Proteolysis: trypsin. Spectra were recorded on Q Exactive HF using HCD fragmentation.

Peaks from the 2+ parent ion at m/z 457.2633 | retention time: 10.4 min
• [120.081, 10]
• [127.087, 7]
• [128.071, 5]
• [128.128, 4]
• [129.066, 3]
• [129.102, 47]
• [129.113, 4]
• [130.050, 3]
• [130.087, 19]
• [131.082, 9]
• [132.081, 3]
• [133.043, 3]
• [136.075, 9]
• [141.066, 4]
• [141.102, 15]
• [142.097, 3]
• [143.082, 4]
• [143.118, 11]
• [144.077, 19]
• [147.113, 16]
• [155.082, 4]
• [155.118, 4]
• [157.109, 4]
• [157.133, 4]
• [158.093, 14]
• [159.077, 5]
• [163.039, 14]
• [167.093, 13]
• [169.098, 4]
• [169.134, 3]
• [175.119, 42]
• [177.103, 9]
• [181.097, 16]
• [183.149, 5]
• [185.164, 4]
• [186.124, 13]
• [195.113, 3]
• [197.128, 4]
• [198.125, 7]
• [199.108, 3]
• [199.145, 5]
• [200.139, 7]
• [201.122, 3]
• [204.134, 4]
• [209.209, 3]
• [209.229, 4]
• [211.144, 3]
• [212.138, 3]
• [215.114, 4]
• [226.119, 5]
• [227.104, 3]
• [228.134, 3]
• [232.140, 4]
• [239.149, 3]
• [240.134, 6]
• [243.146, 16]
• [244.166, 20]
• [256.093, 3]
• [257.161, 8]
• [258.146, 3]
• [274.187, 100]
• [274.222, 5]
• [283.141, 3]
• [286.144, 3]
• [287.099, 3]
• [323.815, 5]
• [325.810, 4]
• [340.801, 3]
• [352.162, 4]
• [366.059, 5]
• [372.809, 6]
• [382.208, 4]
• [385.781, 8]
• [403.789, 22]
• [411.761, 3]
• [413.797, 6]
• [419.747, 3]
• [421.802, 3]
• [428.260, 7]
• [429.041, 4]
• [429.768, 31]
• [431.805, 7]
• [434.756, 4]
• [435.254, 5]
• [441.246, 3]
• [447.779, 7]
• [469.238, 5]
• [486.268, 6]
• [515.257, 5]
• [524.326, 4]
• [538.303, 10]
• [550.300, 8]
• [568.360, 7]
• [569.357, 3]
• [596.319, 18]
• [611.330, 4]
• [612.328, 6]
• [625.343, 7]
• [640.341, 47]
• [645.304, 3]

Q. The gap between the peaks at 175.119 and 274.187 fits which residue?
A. Difference 99.068, in line with valine (V) (residue mass 99.068).

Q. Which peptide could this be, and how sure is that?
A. [+57.0215]-TIRPDVR
Match probability: 85%
Alternative assignments: none in contention

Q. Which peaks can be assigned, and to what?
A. 274.187 y2, 640.341 b5, 175.119 y1, 244.166 a2, 158.093 y1-NH3, 131.082 a1, 257.161 y2-NH3, 625.343 y5-NH3, 428.260 b3, 486.268 y4, 159.077 b1, 469.238 y4-NH3, 157.109 y1-H2O, 129.113 R immonium

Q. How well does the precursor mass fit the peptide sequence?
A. m/z calculated: 457.2643. Resulting error: -2.3 ppm.

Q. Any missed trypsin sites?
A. There are none.